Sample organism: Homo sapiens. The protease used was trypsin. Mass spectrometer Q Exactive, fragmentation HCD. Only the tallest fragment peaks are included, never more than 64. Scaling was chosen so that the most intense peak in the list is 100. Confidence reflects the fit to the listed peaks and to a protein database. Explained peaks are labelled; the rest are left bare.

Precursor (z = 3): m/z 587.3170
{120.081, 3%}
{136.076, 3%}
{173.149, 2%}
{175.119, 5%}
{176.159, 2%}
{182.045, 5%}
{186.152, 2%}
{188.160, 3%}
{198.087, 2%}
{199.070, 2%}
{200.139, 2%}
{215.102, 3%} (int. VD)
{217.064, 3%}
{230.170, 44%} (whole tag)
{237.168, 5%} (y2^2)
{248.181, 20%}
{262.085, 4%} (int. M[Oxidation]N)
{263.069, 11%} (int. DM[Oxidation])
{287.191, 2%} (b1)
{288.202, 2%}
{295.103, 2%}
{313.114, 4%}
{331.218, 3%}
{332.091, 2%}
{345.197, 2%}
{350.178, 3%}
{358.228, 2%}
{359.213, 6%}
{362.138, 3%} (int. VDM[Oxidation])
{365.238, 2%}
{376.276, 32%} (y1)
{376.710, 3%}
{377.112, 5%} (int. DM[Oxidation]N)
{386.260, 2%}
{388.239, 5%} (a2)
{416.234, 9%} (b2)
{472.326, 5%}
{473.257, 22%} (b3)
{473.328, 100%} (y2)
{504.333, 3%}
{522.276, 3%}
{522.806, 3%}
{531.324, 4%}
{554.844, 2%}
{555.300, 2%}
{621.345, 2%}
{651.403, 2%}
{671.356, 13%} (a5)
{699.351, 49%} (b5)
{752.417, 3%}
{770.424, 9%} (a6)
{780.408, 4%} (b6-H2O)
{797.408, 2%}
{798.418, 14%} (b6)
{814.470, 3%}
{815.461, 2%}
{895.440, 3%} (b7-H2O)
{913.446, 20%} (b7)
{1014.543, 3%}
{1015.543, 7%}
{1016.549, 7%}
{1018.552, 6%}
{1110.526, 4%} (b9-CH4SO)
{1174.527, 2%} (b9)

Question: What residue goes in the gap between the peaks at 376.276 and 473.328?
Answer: The difference is 97.052, which corresponds to proline (P), residue mass 97.053.

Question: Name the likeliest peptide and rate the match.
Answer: [TMT6plex]-GEGPEVDM[Oxidation]NLPK[TMT6plex]
Assignment confidence: 99%